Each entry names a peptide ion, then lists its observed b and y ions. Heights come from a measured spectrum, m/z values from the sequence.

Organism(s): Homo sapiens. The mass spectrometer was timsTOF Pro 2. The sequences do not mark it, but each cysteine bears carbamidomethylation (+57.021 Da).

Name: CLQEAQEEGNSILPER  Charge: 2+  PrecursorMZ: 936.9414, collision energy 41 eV
(274.122, 0.512) = b2
(304.162, 0.021) = y2
(401.214, 0.694) = y3
(402.181, 0.439) = b3
(514.298, 1.000) = y4
(531.223, 0.206) = b4
(602.260, 0.185) = b5
(627.382, 0.539) = y5
(714.414, 0.259) = y6
(730.319, 0.115) = b6
(828.457, 0.163) = y7
(859.361, 0.240) = b7
(885.479, 0.280) = y8
(988.404, 0.180) = b8
(1014.521, 0.242) = y9
(1045.426, 0.244) = b9
(1143.564, 0.342) = y10
(1159.468, 0.153) = b10
(1246.500, 0.346) = b11
(1271.623, 0.062) = y11
(1342.660, 0.344) = y12
(1471.702, 0.153) = y13

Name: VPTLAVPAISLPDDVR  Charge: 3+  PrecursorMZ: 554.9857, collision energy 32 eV
(389.214, 0.331) = y3
(482.297, 1.000) = b5
(581.366, 0.532) = b6
(601.294, 0.574) = y5
(714.378, 0.532) = y6
(749.456, 0.441) = b8
(801.410, 0.540) = y7
(862.540, 0.422) = b9
(949.572, 0.460) = b10

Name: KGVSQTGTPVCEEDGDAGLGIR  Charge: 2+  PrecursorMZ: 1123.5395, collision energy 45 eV
(586.367, 0.725) = y6
(601.330, 0.148) = b6
(658.352, 1.000) = b7
(758.416, 0.658) = y8
(759.400, 0.584) = b8
(1115.551, 0.530) = b11

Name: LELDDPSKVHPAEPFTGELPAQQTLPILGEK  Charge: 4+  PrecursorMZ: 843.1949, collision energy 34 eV
(333.177, 0.325) = y3
(446.261, 0.490) = y4
(499.798, 0.424) = y9²⁺
(647.872, 1.000) = y12²⁺
(656.398, 0.424) = y6
(704.414, 0.659) = y13²⁺
(769.482, 0.435) = y7
(838.420, 0.318) = b15²⁺
(870.529, 0.278) = y8
(888.944, 0.772) = b16²⁺
(981.976, 0.890) = b18²⁺
(997.520, 0.282) = b9
(998.588, 0.369) = y9
(1038.518, 0.541) = b19²⁺
(1122.563, 0.533) = b21²⁺
(1126.647, 0.416) = y10
(1134.579, 0.525) = b10
(1294.737, 0.149) = y12

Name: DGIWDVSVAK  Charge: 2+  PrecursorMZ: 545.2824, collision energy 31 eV
(286.140, 0.344) = b3
(317.218, 0.323) = y3
(404.250, 0.333) = y4
(472.219, 0.412) = b4
(503.319, 0.307) = y5
(618.346, 0.667) = y6
(686.314, 0.219) = b6
(804.425, 1.000) = y7
(917.509, 0.193) = y8

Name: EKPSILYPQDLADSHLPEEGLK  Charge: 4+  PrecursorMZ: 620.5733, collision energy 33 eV
(317.218, 0.697) = y3
(446.261, 0.491) = y4
(461.753, 0.794) = y8²⁺
(505.269, 0.702) = y9²⁺
(555.314, 0.605) = b5
(562.783, 0.316) = y10²⁺
(575.304, 0.452) = y5
(598.301, 0.829) = y11²⁺
(668.398, 0.518) = b6
(672.356, 0.763) = y6
(712.357, 0.781) = y13²⁺
(776.386, 0.575) = y14²⁺
(785.440, 0.342) = y7
(824.912, 1.000) = y15²⁺
(831.461, 0.272) = b7
(906.444, 0.667) = y16²⁺
(928.514, 0.540) = b8
(1009.531, 0.719) = y9
(1124.558, 0.438) = y10
(1195.595, 0.465) = y11

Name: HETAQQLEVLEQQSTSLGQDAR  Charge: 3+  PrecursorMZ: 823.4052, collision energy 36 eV
(361.183, 0.514) = y3
(489.242, 0.524) = y4
(518.757, 0.395) = b9²⁺
(546.263, 0.910) = y5
(567.252, 0.862) = b5
(639.820, 0.700) = b11²⁺
(659.347, 0.700) = y6
(660.313, 1.000) = y12²⁺
(695.311, 0.619) = b6
(746.379, 0.595) = y7
(767.878, 0.690) = b13²⁺
(808.395, 0.390) = b7
(811.394, 0.924) = b14²⁺
(847.427, 0.643) = y8
(934.459, 0.267) = y9
(937.437, 0.633) = b8
(1036.506, 0.819) = b9
(1062.517, 0.248) = y10
(1149.590, 0.329) = b10
(1190.576, 0.514) = y11
(1278.632, 0.252) = b11
(1406.691, 0.395) = b12

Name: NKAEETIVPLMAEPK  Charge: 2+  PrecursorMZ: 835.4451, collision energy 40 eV
(443.225, 0.799) = b4
(572.267, 0.208) = b5
(575.286, 0.331) = y5
(673.315, 0.565) = b6
(688.370, 0.325) = y6
(785.423, 0.390) = y7
(786.399, 0.675) = b7
(884.491, 0.734) = y8
(885.468, 0.812) = b8
(982.520, 1.000) = b9
(1098.623, 0.831) = y10
(1356.708, 0.195) = y12

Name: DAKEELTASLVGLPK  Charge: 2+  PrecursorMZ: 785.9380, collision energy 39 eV
(244.166, 0.916) = y2
(315.166, 0.517) = b3
(414.271, 0.582) = y4
(444.209, 0.869) = b4
(513.340, 0.906) = y5
(573.251, 0.728) = b5
(626.424, 0.544) = y6
(686.336, 1.000) = b6
(713.456, 0.718) = y7
(784.493, 0.512) = y8
(787.383, 0.742) = b7
(858.420, 0.418) = b8
(885.540, 0.840) = y9
(998.624, 0.221) = y10
(1256.710, 0.441) = y12
(1327.710, 0.343) = b13

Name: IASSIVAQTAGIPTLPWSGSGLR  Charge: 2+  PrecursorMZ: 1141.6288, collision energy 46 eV
(345.224, 1.000) = y3
(472.277, 0.547) = b5
(489.278, 0.246) = y5
(571.345, 0.486) = b6
(576.310, 0.540) = y6
(642.382, 0.207) = b7
(762.389, 0.453) = y7
(770.441, 0.301) = b8
(859.442, 0.384) = y8
(871.488, 0.493) = b9
(942.525, 0.207) = b10
(972.526, 0.460) = y9
(999.547, 0.493) = b11
(1073.574, 0.460) = y10
(1112.631, 0.366) = b12
(1170.627, 0.540) = y11
(1283.711, 0.362) = y12
(1340.732, 0.435) = y13
(1411.769, 0.464) = y14
(1423.816, 0.355) = b15
(1512.817, 0.344) = y15

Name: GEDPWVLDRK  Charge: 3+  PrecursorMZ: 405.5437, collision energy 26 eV
(302.098, 0.681) = b3
(457.266, 0.699) = y7²⁺
(531.325, 0.754) = y4
(630.393, 1.000) = y5
(816.473, 0.871) = y6

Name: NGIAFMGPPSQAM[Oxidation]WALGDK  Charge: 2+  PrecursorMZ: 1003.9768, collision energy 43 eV
(285.156, 0.340) = b3
(319.161, 0.397) = y3
(356.193, 0.606) = b4
(432.245, 0.337) = y4
(503.261, 0.461) = b5
(503.282, 0.232) = y5
(634.302, 1.000) = b6
(689.362, 0.316) = y6
(691.323, 0.875) = b7
(788.376, 0.252) = b8
(836.397, 0.283) = y7
(907.434, 0.273) = y8
(972.461, 0.357) = b10
(1035.493, 0.286) = y9
(1316.630, 0.347) = y12
(1373.652, 0.330) = y13
(1504.671, 0.256) = b14
(1504.692, 0.172) = y14

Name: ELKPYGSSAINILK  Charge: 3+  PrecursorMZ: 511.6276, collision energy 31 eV
(260.197, 0.420) = y2
(371.229, 0.302) = b3
(373.281, 0.518) = y3
(467.237, 0.456) = b9²⁺
(487.324, 0.446) = y4
(600.408, 1.000) = y5
(631.345, 0.482) = b5
(637.343, 0.456) = b12²⁺
(671.445, 0.784) = y6
(688.366, 0.187) = b6
(758.477, 0.305) = y7
(775.398, 0.213) = b7
(845.509, 0.518) = y8
(862.430, 0.272) = b8
(902.531, 0.321) = y9
(1162.647, 0.226) = y11